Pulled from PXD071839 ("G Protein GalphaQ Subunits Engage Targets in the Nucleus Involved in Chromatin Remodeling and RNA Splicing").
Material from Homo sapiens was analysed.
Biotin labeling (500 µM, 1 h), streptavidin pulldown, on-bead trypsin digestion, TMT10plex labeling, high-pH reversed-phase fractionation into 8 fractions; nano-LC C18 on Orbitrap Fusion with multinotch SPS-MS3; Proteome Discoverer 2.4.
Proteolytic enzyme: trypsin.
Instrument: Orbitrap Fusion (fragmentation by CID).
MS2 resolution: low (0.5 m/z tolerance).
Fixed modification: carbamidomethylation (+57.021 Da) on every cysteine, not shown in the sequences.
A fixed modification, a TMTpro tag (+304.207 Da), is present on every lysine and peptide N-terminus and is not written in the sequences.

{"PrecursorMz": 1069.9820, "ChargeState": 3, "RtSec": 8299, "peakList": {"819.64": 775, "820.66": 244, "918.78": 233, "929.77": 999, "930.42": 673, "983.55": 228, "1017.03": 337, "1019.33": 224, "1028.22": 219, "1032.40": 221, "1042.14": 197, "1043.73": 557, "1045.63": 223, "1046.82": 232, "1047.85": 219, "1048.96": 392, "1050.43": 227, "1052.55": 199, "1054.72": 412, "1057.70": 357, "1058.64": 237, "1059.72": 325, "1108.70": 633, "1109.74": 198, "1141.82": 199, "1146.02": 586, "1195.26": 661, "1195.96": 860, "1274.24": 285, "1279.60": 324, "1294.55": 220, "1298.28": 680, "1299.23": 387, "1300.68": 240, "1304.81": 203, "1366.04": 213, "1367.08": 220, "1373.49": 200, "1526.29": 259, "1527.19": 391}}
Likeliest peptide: GGVSAVAGGVTAVGSAVVNKVPLTGK (about even)
Neutral mass: 3206.924 Da
Assigned peaks: 819.64 (y(5)), 820.66 (y(5) isotope), 918.78 (y(6)), 929.77 (b(19) 2+), 1059.72 (b(10)), 1146.02 (b(20) 2+), 1195.26 (b(21) 2+), 1300.68 (b(23) 2+)